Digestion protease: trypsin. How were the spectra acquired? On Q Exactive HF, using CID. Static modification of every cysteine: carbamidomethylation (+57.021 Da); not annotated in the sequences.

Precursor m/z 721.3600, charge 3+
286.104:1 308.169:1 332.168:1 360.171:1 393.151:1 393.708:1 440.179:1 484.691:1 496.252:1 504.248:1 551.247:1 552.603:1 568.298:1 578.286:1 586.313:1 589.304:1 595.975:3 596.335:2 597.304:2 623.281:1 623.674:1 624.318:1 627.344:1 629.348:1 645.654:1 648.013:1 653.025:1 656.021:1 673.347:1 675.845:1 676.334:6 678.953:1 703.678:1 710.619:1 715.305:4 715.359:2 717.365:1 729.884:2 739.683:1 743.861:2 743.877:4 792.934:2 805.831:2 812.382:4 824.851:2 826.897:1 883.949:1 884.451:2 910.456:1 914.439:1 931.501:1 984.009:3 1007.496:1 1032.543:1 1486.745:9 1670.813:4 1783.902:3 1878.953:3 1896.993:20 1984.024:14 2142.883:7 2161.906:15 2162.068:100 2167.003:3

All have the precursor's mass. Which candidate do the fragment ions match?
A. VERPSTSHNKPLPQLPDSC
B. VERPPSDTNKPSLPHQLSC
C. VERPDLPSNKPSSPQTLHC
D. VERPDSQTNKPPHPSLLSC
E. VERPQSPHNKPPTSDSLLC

Answer: D (VERPDSQTNKPPHPSLLSC). b and y ions matched in the spectrum: 2 for A, 3 for B, 2 for C, 15 for D and 2 for E.

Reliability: 99%
Ions assigned: precursor (2162.068), b17 (1896.993), b18 (1984.024), b13 (1486.745), y6 (676.334), b15 (1670.813), b13^2 (743.877), b7 (812.382), b17-H2O (1878.953), b18-NH3^2 (984.009), b16 (1783.902), b16-NH3^2 M+1 (884.451), b5 (597.304), precursor-H2O^3 (715.359), y8 (910.456), b16-NH3^2 (883.949), y9 (1007.496), y9^2 (504.248), y10^2 (568.298), b10^2 (578.286), b15-H2O^2 (826.897), y12^2 (675.845)